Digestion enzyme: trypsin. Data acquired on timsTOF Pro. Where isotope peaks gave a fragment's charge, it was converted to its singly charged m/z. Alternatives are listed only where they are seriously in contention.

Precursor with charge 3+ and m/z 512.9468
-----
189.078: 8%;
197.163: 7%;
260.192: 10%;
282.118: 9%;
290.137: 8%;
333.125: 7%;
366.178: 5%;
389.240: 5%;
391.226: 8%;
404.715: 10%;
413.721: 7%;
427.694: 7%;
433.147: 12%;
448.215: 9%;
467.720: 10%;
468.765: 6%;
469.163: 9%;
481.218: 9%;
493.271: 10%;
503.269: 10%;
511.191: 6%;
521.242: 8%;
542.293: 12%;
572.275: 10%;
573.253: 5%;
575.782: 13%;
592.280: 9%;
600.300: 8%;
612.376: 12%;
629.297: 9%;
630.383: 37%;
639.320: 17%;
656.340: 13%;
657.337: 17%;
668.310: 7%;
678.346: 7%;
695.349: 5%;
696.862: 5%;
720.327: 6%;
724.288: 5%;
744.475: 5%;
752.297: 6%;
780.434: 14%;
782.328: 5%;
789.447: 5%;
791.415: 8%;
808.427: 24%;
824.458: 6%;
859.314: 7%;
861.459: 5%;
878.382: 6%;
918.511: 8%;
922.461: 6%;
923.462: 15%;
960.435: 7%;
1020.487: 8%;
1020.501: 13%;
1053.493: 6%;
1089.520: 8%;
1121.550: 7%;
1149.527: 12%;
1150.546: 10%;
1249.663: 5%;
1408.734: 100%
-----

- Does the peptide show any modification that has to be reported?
  No.

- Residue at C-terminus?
  It is lysine (K).

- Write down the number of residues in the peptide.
  13 residues in total.

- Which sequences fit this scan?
  KPLDRPQTPDELK
Estimated confidence: 90%

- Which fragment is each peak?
  y2 at 260.192, y3 at 389.240, y9++ at 542.293, y11++ at 656.340, y12 at 1408.734, b8++ at 468.765, b11++ at 639.320, b8-H2O at 918.511

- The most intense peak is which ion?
  At m/z 1408.734 the ion is y12, which denotes the last 12 residues (PLDRPQTPDELK), charge 1+.

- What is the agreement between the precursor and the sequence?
  The calculated value is m/z 512.9509, and the resulting error is -7.9 ppm.

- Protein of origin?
  Transmembrane protein PMIS2 (Pmis2, Q8CES1), residues 12 to 24.

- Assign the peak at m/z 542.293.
  Peak at m/z 542.293, assigned y9++: the last 9 residues (RPQTPDELK), charge 2+.